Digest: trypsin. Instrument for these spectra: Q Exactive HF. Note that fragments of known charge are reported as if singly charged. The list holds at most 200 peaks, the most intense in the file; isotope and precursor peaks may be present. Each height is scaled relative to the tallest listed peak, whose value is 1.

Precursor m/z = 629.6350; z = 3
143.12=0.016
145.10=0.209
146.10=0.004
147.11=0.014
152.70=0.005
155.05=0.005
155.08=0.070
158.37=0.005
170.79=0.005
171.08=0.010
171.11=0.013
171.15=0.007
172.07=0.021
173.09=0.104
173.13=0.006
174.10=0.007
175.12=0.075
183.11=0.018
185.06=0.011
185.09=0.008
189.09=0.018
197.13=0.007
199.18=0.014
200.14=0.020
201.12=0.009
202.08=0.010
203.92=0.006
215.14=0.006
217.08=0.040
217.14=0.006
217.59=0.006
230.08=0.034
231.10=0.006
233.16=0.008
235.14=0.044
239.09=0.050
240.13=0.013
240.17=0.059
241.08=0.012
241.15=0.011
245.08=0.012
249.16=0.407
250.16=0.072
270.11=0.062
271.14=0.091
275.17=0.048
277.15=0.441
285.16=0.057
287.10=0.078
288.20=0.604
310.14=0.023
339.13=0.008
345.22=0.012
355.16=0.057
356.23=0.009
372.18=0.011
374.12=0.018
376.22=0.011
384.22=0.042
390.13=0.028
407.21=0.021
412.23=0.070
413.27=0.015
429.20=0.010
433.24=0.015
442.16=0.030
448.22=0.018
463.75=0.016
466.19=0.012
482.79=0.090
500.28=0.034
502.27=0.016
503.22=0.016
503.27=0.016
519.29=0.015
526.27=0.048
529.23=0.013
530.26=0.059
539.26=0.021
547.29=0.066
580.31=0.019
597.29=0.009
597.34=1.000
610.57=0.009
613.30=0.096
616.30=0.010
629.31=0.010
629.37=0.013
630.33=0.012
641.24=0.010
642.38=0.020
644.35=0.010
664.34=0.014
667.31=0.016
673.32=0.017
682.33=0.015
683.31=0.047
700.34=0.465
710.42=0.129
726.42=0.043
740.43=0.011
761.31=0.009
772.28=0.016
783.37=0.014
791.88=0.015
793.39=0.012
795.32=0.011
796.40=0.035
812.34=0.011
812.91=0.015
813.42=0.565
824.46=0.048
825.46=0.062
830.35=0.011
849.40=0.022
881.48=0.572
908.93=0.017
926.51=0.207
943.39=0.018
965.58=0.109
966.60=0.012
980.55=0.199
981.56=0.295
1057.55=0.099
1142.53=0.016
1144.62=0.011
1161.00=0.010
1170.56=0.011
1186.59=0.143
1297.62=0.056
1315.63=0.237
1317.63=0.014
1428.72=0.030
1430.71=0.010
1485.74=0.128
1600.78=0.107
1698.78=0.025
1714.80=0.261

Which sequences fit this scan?
ATDNGLEEMILSSNHQK (very strong, 99%)

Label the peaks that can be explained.
147.11 = y1 +K, 275.17 = y2 +Q, 412.23 = y3 +H, 526.27 = y4 +N, 613.30 = y5 +S, 700.34 = y6 +S, 813.42 = y7 +L, 407.21 = y7 2+, 926.51 = y8 +I, 463.75 = y8 2+, 1057.55 = y9 +M, 1186.59 = y10 +E, 1315.63 = y11 +E, 1428.72 = y12 +L, 1485.74 = y13 +G, 1714.80 = y15 +DN, 173.09 = b2 +AT, 830.35 = b8, 682.33 = y6-H2O, 796.40 = y7-NH3, 1297.62 = y11-H2O, 791.88 = y14-NH3 2+, 849.40 = y15-NH3 2+, 155.08 = b2-H2O, 270.11 = b3-H2O, 442.16 = b5-NH3, 812.34 = b8-H2O, 943.39 = b9-H2O, 145.10 = a2, 285.16 = int. NGL, 287.10 = int. DNG, 390.13 = int. EEM, 429.20 = int. GLEE, 503.22 = int. LEEM, 146.10 = a2 iso1, 174.10 = b2 iso1

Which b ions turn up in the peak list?
b2 and b8.

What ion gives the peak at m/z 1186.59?
It is y10 at m/z 1186.59: the last 10 residues (EMILSSNHQK), charge 1+.